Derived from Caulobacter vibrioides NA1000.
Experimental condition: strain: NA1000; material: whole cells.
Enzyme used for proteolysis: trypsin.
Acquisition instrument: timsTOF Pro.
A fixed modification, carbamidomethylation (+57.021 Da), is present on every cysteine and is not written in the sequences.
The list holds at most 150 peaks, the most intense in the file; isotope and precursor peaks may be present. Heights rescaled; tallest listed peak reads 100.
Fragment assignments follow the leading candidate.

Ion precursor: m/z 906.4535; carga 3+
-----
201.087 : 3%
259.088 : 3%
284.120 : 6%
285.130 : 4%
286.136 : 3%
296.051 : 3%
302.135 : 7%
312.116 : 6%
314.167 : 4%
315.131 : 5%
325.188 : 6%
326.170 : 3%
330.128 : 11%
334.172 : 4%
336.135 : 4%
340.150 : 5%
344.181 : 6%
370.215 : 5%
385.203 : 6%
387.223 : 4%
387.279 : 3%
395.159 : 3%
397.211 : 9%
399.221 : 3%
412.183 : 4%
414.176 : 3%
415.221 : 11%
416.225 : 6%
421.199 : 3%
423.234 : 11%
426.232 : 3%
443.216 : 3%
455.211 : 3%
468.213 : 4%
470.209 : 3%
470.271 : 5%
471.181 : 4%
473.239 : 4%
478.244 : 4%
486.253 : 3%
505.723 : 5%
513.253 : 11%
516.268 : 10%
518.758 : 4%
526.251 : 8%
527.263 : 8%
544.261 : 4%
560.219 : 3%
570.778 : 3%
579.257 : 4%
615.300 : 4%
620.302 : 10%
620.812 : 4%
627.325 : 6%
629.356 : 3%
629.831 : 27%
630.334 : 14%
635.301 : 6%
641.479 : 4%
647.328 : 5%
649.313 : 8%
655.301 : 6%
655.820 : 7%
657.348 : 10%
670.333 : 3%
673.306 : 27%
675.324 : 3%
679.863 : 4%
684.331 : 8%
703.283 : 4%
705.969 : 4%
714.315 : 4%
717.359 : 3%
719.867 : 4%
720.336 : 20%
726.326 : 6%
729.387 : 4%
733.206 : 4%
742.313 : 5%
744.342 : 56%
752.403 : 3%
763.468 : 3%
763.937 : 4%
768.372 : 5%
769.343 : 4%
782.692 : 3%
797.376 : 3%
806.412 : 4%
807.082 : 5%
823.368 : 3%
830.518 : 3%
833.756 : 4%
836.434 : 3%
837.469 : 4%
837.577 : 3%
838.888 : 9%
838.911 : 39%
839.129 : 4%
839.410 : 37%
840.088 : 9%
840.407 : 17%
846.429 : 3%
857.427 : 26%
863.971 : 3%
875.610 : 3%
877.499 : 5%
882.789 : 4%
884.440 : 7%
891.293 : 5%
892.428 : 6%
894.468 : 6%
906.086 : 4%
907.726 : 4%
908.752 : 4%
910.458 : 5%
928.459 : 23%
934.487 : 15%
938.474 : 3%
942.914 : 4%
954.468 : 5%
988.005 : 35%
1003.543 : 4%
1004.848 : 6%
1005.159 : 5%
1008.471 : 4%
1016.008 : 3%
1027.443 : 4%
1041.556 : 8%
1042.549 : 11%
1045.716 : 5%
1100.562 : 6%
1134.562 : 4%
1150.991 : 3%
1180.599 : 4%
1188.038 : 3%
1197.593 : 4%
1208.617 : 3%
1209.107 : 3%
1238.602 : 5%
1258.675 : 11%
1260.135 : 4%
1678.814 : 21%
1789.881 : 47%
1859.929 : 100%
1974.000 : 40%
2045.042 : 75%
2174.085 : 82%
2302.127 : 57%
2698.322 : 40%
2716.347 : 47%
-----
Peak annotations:
ion	m/z
y3	423.234
y8	877.499
y15++	838.911
y16	1789.881
y18	1974.000
y19	2045.042
y20	2174.085
y22++	1208.617
b2	201.087
b3	302.135
b4	415.221
b5	544.261
b6	673.306
b7	744.342
b8	857.427
b9	928.459
b10	1041.556
b16++	892.428
b3-H2O	284.120
b4-H2O	397.211
b5-H2O	526.251
b6-H2O	655.301
b7-H2O	726.326
b9-H2O	910.458
a4	387.223
a5	516.268
internal ETL-H2O	326.170
internal EEA	330.128
internal ETL	344.181
internal LEEA	443.216
b4 13C	416.225
y15++ 13C	839.410
Best candidate: AETLEEAIALPSEHQ(+0.98)YGNGVAIFTR
Confidence in the match: fair
Other contenders: AETLEEAIALPSEHQYGN(+0.98)GVAIFTR [speculative]
From protein: methylmalonate-semialdehyde dehydrogenase (CoA acylating) (CCNA_02357, A0A0H3CA89)
Organism: Caulobacter vibrioides
Observed mass: 2716.339 Da